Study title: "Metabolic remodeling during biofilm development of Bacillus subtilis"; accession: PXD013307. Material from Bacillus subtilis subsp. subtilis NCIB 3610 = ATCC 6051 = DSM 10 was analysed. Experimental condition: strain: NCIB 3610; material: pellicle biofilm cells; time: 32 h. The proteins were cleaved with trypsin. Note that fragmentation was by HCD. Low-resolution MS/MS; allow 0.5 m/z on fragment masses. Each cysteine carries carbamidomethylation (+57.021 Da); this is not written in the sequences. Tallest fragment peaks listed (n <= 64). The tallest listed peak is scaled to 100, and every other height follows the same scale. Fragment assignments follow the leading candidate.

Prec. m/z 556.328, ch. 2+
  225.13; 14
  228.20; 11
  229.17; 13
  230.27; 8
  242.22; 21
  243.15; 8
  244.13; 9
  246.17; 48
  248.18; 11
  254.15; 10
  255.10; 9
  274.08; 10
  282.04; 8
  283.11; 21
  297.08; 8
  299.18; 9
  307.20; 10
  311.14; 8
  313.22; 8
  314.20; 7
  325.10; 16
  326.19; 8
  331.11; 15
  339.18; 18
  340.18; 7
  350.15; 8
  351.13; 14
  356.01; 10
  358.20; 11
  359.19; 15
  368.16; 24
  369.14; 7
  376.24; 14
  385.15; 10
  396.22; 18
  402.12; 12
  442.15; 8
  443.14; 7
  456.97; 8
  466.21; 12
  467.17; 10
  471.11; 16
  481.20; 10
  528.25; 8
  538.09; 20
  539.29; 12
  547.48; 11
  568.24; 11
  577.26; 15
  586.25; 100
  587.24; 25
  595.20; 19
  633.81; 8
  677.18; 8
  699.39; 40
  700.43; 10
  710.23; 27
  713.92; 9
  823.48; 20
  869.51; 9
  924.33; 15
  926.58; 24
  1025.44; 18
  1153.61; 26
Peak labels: {"248.18": "y2 +TK", "376.24": "y3 +Q", "586.25": "y5 +PI", "699.39": "y6 +L", "350.15": "y6^2", "869.51": "y8 +GL", "926.58": "y9 +G", "358.20": "y3-H2O", "359.19": "y3-NH3", "225.13": "b3-H2O", "282.04": "b4-H2O", "283.11": "b4-NH3", "396.22": "b5-NH3", "547.48": "p-H2O^2", "587.24": "y5+i", "700.43": "y6+i"}
Rank 1: ANGGLLPIQTK
How sure: 99%
Competing matches: none
Chemical formula: C49H86N14O15
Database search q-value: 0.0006
Source protein: Uncharacterized protein YphF (yphF, P39911)
Residues: 51-61
Species: Bacillus subtilis
Stretches of unproven order: A1-N2, G4-L5, P7-I8, T10-K11